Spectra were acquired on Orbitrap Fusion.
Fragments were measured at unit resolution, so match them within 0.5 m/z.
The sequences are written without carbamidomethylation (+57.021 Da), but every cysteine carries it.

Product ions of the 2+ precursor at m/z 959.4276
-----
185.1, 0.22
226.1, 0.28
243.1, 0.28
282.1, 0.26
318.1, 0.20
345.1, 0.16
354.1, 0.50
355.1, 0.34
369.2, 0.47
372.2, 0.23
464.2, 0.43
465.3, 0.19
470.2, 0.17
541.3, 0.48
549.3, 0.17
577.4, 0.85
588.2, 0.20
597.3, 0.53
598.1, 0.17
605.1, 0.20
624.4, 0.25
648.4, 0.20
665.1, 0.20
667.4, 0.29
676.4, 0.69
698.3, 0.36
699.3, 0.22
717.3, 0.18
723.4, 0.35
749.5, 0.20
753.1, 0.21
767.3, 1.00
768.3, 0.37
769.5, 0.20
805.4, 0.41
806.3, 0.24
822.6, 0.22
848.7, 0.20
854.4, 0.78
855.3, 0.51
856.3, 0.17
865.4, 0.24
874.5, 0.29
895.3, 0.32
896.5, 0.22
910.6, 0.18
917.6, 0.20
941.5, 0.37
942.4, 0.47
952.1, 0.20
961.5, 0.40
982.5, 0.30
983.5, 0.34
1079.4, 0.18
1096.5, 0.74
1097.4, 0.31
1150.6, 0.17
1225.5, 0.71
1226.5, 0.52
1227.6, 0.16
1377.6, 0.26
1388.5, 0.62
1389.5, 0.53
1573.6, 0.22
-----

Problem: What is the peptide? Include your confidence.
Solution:
- AASDGQYENQSPEATSPR(+10), confident

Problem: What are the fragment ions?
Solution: y1 185.1; y2 282.1; y3 369.2; y4 470.2; y5 541.3; y7 767.3; y8 854.4; y9 982.5; y10 1096.5; y11 1225.5; y12 1388.5; y14 1573.6; b4 345.1; b13 1377.6; y10-NH3 1079.4; y7 isotope 768.3; y8 isotope 855.3; y10 isotope 1097.4; y11 isotope 1226.5; y12 isotope 1389.5

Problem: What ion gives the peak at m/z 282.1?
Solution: The ion y2 accounts for m/z 282.1: the last 2 residues (PR), charge 1+.

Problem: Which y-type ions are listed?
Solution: y1, y2, y3, y4, y5, y7, y8, y9, y10, y11, y12 and y14.